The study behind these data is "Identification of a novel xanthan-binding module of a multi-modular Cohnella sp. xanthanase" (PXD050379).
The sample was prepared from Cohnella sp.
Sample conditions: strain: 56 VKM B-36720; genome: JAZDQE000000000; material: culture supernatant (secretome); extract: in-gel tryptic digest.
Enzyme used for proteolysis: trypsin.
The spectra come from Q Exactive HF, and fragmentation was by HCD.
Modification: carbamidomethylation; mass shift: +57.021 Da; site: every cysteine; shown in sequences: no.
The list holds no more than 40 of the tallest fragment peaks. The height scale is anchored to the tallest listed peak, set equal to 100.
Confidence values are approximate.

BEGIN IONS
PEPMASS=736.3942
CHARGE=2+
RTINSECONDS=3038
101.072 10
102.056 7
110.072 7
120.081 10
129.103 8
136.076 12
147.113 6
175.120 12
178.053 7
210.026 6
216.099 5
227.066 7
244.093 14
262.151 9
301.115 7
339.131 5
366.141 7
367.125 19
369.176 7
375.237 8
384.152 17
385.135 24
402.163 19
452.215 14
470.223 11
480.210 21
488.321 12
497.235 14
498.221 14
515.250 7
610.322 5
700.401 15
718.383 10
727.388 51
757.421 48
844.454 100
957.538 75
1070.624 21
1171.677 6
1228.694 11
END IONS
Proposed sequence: QDGTILSGPDIISR [99%]
Monoisotopic mass: 1470.7678 Da
Error: +4.1 ppm
Backbone bonds with an ion: 11 of 13
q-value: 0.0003
Protein match: Ribonuclease J (rnj, A0ABT6TJX5)
Protein positions: 480-493
Neutral mass: 1470.774 Da
Residues whose order the peaks leave open: Q1-D2, P9-D10
Marked peaks: [(101.07, "a1"), (175.12, "y1"), (216.10, "a2"), (227.07, "b2-NH3"), (244.09, "b2"), (262.15, "y2"), (301.12, "b3"), (375.24, "y3"), (384.15, "b4-H2O"), (385.14, "b4-NH3"), (402.16, "b4"), (488.32, "y4"), (497.24, "b5-H2O"), (498.22, "b5-NH3"), (515.25, "b5"), (610.32, "b6-H2O"), (700.40, "y6"), (727.39, "p-H2O 2+"), (757.42, "y7"), (844.45, "y8"), (957.54, "y9"), (1070.62, "y10"), (1171.68, "y11"), (1228.69, "y12")]